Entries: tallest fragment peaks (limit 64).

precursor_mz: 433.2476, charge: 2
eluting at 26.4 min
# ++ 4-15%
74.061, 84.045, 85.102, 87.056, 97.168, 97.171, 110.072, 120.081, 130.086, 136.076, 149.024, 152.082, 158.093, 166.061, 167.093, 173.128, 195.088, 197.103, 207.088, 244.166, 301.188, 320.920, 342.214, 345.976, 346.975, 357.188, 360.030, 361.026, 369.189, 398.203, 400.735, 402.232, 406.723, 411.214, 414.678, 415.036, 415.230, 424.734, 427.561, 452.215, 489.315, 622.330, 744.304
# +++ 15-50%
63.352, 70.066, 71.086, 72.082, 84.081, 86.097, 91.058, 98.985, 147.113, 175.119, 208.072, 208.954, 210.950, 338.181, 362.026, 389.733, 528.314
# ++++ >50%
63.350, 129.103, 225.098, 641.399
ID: SHILNGPK [secure, 99%]
PTMs: none | Chemical formula: C38H64N12O11 | Mass error: -1.3 ppm | Explained intensity: 49% | Cleavages seen: 7 of 7 | From protein: Zinc finger protein hangover (hang, Q9VXG1) | Order not fixed by the main ion series: none
What each peak is: 147.113: y1, 244.166: y2, 301.188: y3, 415.230: y4, 528.314: y5, 641.399: y6, 389.733: y7^2, 225.098: b2, 338.181: b3, 622.330: b6, 129.103: y1-18, 130.086: y1-17, 398.203: y4-17, 207.088: b2-18, 197.103: a2, 424.734: p-17^2, 70.066: Imm-P, 84.081: Imm-K-17, 86.097: Imm-L/I, 87.056: Imm-N, 110.072: Imm-H

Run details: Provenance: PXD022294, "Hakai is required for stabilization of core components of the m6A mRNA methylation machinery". Biological source: Drosophila melanogaster. Experimental condition: strain: S2R+; material: cells; genotype: control knockdown (lacZ dsRNA). Cleaved with trypsin. Fragmentation by HCD; spectra measured on Q Exactive Plus.